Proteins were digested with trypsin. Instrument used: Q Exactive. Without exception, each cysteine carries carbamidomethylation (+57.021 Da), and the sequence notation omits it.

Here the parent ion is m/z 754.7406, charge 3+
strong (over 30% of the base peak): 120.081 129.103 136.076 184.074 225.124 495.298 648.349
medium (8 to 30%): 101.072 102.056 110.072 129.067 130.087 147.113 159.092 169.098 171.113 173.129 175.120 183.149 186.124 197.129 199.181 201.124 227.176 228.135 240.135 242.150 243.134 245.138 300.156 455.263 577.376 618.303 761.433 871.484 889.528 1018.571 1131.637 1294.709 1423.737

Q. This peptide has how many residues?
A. Number of residues: 20.

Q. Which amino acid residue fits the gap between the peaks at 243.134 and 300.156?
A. With a residue mass of 57.021, glycine (G) matches the gap of 57.022.

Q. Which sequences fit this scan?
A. [Acetyl]-SLGGQQLLEYLEKLPGTAFR
Conf.: 0.99
Runners-up: none

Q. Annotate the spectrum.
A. immonium Q (101.072), a1 (102.056), immonium F (120.081), immonium Y (136.076), LG internal (171.113), y1 (175.120), LL-CO internal (199.181), b2-H2O (225.124), LL internal (227.176), LGG internal (228.135), QL internal (242.150), b2 (243.134), b3 (300.156), y6 (648.349), y7 (761.433), y8 (889.528), y9 (1018.571), y11 (1294.709)

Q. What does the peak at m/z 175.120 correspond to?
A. Peak m/z 175.120 -> y1: the last residue (R), charge 1+.